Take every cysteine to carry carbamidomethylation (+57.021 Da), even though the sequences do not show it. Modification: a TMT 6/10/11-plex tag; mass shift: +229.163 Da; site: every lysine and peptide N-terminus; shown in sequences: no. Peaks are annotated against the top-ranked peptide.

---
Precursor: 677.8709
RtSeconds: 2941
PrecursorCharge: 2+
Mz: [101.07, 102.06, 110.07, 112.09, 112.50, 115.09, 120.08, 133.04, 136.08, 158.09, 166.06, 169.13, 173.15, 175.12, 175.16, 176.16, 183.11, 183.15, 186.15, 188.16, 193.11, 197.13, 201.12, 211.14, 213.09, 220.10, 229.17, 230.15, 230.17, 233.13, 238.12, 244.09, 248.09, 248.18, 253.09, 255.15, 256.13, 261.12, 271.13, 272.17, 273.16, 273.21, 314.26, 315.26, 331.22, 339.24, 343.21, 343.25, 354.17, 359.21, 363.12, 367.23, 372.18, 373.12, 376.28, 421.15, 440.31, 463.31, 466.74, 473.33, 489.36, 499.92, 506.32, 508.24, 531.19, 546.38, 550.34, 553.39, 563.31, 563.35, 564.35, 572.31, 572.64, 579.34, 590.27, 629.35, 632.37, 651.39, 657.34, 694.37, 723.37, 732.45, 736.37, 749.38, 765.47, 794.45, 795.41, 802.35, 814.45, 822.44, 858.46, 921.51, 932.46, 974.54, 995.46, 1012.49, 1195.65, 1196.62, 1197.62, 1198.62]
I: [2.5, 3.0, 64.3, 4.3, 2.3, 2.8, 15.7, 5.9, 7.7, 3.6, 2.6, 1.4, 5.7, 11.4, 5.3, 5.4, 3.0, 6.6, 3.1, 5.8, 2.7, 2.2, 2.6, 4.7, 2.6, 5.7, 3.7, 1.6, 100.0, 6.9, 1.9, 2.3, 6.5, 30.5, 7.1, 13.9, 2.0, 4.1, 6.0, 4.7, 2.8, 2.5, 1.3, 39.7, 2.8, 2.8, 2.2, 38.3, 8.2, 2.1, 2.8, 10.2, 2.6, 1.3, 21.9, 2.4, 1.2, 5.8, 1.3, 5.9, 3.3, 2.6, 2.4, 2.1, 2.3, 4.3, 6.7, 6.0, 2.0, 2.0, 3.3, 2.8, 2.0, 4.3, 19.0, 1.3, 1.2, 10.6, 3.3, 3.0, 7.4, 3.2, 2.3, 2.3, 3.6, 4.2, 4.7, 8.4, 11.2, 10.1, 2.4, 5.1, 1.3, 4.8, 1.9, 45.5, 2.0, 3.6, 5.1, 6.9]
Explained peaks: R-NH3 immonium (112.09), C(cam) immonium (133.04), y1-NH3 (158.09), y1 (175.12), whole tag (230.17), int SAP-H2O (238.12), y2-NH3 (255.15), int SAP (256.13), y2 (272.17), a1 (315.26), y3 (343.21), b1 (343.25), int PDC (373.12), b2 (440.31), int PDCSA (531.19), b3 (553.39), y5 (590.27), b5 (765.47), y7 (802.35), y9-NH3 (995.46), y9 (1012.49)
Match: IPLPDCSAPR 99%
Bonds covered: 7 of 9

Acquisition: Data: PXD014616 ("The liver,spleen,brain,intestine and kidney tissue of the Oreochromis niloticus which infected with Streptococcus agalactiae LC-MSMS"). Origin (species): Oreochromis niloticus niloticus. Sample conditions: fraction: 5. Digestion enzyme: trypsin. Recorded with HCD fragmentation (instrument: Q Exactive).